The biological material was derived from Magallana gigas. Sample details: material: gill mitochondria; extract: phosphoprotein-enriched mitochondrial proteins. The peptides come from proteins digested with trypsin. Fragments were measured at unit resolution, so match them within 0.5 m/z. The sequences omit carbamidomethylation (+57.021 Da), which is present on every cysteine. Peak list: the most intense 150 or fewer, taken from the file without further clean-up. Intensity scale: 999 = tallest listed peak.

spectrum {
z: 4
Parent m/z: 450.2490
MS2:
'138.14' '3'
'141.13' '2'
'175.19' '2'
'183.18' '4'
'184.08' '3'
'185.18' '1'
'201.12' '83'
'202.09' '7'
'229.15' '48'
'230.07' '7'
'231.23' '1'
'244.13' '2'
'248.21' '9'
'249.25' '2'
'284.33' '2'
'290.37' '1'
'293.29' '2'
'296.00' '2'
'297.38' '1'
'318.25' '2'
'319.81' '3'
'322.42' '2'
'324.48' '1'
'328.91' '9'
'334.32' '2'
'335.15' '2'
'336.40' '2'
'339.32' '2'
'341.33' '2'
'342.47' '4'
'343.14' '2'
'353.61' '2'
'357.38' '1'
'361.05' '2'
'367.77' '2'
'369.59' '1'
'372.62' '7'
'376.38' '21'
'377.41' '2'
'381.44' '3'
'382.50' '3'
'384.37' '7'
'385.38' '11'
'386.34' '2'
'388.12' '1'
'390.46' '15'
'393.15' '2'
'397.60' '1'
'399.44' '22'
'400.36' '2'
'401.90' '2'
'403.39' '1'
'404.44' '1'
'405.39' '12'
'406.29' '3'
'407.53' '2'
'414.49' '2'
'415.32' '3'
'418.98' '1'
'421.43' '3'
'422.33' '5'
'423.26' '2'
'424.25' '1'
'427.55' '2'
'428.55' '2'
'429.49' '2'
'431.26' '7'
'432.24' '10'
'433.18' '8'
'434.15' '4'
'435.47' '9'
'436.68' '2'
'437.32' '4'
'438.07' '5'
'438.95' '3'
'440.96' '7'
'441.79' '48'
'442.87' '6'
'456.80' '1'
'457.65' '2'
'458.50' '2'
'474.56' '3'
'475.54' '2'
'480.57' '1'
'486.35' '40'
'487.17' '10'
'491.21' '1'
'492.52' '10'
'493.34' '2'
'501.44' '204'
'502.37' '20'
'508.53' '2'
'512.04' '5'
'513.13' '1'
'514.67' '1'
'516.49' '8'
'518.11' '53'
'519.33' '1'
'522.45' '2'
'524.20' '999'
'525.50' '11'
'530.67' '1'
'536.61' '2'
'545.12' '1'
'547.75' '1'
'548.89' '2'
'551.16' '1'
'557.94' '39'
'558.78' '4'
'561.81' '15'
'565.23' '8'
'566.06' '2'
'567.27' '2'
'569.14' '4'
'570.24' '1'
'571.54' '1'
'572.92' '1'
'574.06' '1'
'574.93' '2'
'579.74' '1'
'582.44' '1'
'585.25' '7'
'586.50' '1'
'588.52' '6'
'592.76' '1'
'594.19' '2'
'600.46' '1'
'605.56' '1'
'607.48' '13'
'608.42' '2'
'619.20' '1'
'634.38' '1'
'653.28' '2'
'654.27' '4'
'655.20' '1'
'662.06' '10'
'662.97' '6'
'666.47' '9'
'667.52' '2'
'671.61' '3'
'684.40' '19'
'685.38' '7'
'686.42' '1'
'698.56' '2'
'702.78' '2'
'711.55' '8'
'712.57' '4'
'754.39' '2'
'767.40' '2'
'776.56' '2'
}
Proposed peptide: DLLDKVLPHLYNETK (confidence 0.99)
Modifications: none
Theoretical neutral mass: 1796.9672 Da
Share of listed intensity explained: 68%
Order not shown by the fragments: D1-L2, D4-V6, P8-K15
Fragment annotation: a2 (201.12), b2 (229.15), y12^3+ (486.35), y8^2+ (501.44), y13^3+ (524.20), y9^2+ (557.94)